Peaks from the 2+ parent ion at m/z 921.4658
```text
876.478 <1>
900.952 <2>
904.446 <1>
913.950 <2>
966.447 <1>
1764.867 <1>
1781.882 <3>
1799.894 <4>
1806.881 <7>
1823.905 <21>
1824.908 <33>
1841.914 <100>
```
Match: SRGEHRQDRRERPY
Reliability: 60%
Measured neutral mass: 1840.917 Da
Ions assigned: {"y6": 876.478, "b8": 966.447, "prec": 1841.914}

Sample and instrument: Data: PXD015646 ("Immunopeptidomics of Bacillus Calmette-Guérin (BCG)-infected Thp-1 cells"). Experimental condition: organism: Homo sapiens infected with Mycobacterium bovis BCG; strain: THP-1; material: macrophage-like cells (PMA-differentiated); treatment: infection with BCG-GFP; extract: HLA class I-bound peptides (W6/32 immunoprecipitation); fraction: pooled odd HPLC fractions. The peptides under study were measured in the absence of a protease digestion step. Instrument | Orbitrap Fusion Lumos.